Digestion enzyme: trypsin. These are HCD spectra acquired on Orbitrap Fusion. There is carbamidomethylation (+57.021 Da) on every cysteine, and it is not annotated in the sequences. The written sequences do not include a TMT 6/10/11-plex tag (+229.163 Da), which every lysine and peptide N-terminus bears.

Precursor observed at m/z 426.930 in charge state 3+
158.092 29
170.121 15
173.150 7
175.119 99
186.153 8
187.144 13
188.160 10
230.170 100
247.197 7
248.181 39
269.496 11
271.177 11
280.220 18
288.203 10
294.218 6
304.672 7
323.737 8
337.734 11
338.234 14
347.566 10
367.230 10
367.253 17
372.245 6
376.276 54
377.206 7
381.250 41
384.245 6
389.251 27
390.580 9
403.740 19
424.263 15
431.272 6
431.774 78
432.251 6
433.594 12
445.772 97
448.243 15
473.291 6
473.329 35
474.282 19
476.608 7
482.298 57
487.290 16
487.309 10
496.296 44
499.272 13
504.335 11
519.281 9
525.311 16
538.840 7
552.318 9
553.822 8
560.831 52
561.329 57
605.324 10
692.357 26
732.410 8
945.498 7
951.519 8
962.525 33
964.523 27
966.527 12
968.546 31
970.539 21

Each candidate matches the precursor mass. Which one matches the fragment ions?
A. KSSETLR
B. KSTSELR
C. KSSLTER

Selected: A, KSSETLR. Matched fragment ions of the b and y series: 10 for A, 8 for B and 6 for C.

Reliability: 99%
Identified fragments: {"cleaved tag": 230.170, "y1": 175.119, "b4++": 445.772, "b5++": 496.296, "b3++": 381.250, "y1-NH3": 158.092, "y3": 389.251, "y6": 692.357, "b5-H2O++": 487.290, "y2-NH3": 271.177, "b2++": 337.734, "y2": 288.203, "y5": 605.324, "b3-H2O++": 372.245, "b1++": 294.218}